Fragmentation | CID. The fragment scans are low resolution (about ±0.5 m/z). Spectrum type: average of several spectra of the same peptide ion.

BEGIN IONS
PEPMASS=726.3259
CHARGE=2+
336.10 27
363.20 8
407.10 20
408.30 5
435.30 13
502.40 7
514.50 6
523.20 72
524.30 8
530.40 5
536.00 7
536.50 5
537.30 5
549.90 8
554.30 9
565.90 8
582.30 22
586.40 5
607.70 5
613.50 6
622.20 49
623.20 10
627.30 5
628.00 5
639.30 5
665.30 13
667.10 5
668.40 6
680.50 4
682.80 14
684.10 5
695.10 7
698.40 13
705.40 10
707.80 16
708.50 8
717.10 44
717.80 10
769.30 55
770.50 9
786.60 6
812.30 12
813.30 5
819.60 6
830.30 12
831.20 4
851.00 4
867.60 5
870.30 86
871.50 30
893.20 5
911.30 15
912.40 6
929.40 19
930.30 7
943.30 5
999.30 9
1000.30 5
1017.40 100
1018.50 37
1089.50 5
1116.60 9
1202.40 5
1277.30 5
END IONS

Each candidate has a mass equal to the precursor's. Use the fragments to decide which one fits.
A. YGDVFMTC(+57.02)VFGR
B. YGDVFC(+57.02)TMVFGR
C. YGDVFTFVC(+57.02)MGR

Best fit: C
Count of matched b and y ions: 7 for A, 7 for B and 14 for C.

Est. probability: 0.99
Peak identities:
- y3, 363.20
- y4, 523.20
- y5, 622.20
- y6, 769.30
- y7, 870.30
- y8, 1017.40
- y9, 1116.60
- b3, 336.10
- b4, 435.30
- b5, 582.30
- b7, 830.30
- b8, 929.40
- b9, 1089.50
- b6-18, 665.30
- b7-18, 812.30
- b8-18, 911.30
- b10-18, 1202.40
- a4, 407.10
- a5, 554.30
- parent-18(2+), 717.10
- y4 13C, 524.30
- y5 13C, 623.20
- b7-18 13C, 813.30
- b7 13C, 831.20
- b8 13C, 930.30
- y8 13C, 1018.50